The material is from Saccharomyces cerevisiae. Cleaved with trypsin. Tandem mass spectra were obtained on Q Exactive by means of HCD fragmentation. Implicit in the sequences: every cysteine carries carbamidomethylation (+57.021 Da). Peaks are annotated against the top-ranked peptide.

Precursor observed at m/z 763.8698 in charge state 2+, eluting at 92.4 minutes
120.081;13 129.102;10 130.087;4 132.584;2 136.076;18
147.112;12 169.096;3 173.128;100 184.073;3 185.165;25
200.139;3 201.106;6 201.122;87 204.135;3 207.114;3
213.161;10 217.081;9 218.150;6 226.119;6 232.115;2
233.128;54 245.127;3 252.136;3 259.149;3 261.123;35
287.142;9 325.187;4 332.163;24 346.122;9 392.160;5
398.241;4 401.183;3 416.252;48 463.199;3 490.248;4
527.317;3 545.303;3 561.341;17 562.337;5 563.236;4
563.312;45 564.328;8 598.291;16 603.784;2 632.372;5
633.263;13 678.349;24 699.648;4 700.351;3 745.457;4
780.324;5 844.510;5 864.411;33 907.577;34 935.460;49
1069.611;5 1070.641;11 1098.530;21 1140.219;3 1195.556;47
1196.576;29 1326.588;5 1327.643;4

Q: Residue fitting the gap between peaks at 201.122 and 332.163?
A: A residue mass of 131.040, that of methionine (M), matches the observed gap of 131.041.

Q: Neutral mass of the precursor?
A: Computed: 1525.725 Da. Method: (m/z − 1.00728) × 2.

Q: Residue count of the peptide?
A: 13 residues in total.

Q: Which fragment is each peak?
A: 147.112 -> y1 +K | 218.150 -> y2 +A | 416.252 -> y4 +PT | 563.312 -> y5 +F | 678.349 -> y6 +D | 864.411 -> y7 +W | 935.460 -> y8 +A | 1098.530 -> y9 +Y | 1195.556 -> y10 +P | 598.291 -> y10²⁺ | 201.122 -> b2 +SI | 332.163 -> b3 +M | 129.102 -> y1-H2O | 130.087 -> y1-NH3 | 200.139 -> y2-H2O | 398.241 -> y4-H2O | 545.303 -> y5-H2O | 173.128 -> a2 | 233.128 -> int PY-CO | 245.127 -> int FP | 261.123 -> int PY | 392.160 -> int MPY | 463.199 -> int MPYA | 633.263 -> int PYAWD | 120.081 -> imm. F | 136.076 -> imm. Y

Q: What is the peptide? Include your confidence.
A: SIMPYAWDFPTAK
Chance of being right: 99%